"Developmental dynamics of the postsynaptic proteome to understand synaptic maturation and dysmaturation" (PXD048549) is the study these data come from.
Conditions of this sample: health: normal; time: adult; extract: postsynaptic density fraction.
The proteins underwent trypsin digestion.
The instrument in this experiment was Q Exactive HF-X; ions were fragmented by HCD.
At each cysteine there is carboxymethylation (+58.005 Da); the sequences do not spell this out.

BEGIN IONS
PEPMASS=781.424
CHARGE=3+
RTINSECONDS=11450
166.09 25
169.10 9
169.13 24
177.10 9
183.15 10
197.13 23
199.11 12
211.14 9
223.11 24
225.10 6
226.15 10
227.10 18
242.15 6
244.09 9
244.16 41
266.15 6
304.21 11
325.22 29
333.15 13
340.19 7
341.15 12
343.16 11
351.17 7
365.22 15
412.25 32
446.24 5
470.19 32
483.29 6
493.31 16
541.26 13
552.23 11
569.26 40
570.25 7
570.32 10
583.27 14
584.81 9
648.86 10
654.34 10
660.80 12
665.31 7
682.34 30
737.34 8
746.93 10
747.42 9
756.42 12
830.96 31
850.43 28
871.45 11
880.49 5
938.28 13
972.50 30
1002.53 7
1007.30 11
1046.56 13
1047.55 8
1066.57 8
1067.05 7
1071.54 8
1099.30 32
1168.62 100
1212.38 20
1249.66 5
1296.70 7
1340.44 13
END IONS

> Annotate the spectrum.
244.16 y(2) | 412.25 y(4) | 483.29 y(5) | 242.15 y(5)^2+ | 570.32 y(6) | 756.42 y(8) | 871.45 y(9) | 972.50 y(10) | 1168.62 y(12) | 584.81 y(12)^2+ | 1296.70 y(13) | 648.86 y(13)^2+ | 746.93 y(15)^2+ | 830.96 y(17)^2+ | 880.49 y(18)^2+ | 1066.57 y(21)^2+ | 211.14 b(2) | 340.19 b(3) | 583.27 b(5) | 682.34 b(6) | 850.43 b(8) | 1046.56 b(10) | 226.15 y(2)-H2O | 665.31 b(6)-NH3 | 183.15 a(2) | 654.34 a(6) | 169.10 int PA | 169.13 int VP-CO | 197.13 int VP | 199.11 int PE-CO | 227.10 int PE | 244.09 int EN | 266.15 int PAP | 325.22 int PVK | 341.15 int PEN | 343.16 int NEV | 365.22 int VPAP | 470.19 int PENE | 493.31 int PAPVK | 569.26 int PENEV

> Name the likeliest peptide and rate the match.
IPENEVPAPVKPVTDSVSAPAPK
Match probability: 99%

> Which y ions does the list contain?
y2, y4, y5, y6, y8, y9, y10, y12, y13, y15, y17, y18 and y21.

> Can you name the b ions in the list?
b2, b3, b5, b6, b8 and b10.

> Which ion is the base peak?
m/z 1168.62 is assigned as y(12), that is, the last 12 residues (PVTDSVSAPAPK), charge 1+.

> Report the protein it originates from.
Intersectin-1 (ITSN1, F7HDH2, Callithrix jacchus), residues 804 to 826.